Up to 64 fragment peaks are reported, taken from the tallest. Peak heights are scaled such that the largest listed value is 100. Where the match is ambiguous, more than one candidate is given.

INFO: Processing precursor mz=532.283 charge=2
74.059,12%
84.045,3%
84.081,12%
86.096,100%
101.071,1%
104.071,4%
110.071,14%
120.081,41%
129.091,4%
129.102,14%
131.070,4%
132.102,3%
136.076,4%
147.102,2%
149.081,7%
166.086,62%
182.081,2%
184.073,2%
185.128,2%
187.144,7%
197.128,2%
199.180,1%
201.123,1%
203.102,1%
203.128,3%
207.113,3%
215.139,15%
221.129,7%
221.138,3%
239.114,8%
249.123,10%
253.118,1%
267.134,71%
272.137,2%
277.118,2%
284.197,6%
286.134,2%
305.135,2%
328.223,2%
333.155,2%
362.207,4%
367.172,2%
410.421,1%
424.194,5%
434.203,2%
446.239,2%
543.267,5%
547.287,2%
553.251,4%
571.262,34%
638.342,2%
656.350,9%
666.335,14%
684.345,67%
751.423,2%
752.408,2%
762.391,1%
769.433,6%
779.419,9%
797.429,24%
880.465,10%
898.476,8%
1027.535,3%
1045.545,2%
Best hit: HTQGFIITF
Conf.: 99%
Elemental formula: C51H74N12O13 | Bond coverage: 7 of 8 | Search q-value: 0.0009 | Source protein: DNA repair protein RAD51 homolog 3 (RAD51C, O43502) | Location: 95-103 | Observed mass: 1062.551 Da | Order not shown by the fragments: H1-T2
What each peak is: immonium L/I 86.096; y_2 267.134; b_6 684.345; y_1 166.086; immonium F 120.081; b_5 571.262; b_7 797.429; int IT 215.139; immonium H 110.071; b_6-H2O 666.335; immonium T 74.059; b_8-H2O 880.465; y_2-H2O 249.123; a_6 656.350; b_7-H2O 779.419; b_8 898.476; b_2 239.114; int IT-CO 187.144; a_7 769.433; b_4 424.194; a_5 543.267; y_3-H2O 362.207; b_5-H2O 553.251; immonium Q-NH3 84.045; int IT-H2O 197.128; int QGF 333.155; int QGFI 446.239; b_5 2+ 286.134; b_3 367.172; int IIT 328.223; int TQGF 434.203; immonium Q 101.071

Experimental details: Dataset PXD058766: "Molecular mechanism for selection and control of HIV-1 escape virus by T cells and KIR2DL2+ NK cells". The study's record names Homo sapiens and Human immunodeficiency virus 1. Recorded for this sample: strain: CD4.221-C*12:02; material: B lymphoblastoid cells; treatment: HIV-1 NL4-3 PolV472A infection; genotype: virus Pol V472A mutant; time: 3 days post infection; extract: HLA class I peptides (W6/32 immunoprecipitation); fraction: even fraction pool. No protease digestion was performed before the peptides were measured. Measurements were performed with Q Exactive HF as the instrument.